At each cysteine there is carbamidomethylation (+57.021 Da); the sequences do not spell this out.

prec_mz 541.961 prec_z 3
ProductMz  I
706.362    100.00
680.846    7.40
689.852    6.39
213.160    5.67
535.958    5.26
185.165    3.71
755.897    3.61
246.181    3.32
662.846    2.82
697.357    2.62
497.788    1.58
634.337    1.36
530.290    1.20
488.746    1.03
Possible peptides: {"IVSGGTDNHLVAVDVK": "90%"}
Modifications: none
Monoisotopic mass: 1622.8628 Da
Intensity explained: 99%
Source protein: Serine hydroxymethyltransferase (glyA, P66803)
Taxon: Staphylococcus aureus
Measured neutral mass: 1622.861 Da
Order not shown by the fragments: G5-D7, N8-D14, V15-K16
Annotated peaks:
y14++	706.362
b14-H2O++	680.846
b14++	689.852
b2	213.160
parent-H2O+++	535.958
a2	185.165
y15++	755.897
y2	246.181
y13++	662.846
y14-H2O++	697.357
y9++	497.788
y12++	634.337
b10-H2O++	488.746

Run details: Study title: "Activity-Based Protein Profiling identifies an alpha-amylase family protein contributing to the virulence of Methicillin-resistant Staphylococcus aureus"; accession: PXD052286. The sample analysed here came from Staphylococcus aureus. Conditions of this sample: strain: USA300 JE2; material: cells; medium: tryptic soy agar with 100 mM MgCl2; time: 24 h growth; extract: streptavidin enrichment of probe-labelled proteins. The digest was prepared with trypsin. Mass spectrometer LTQ Orbitrap, fragmentation CID.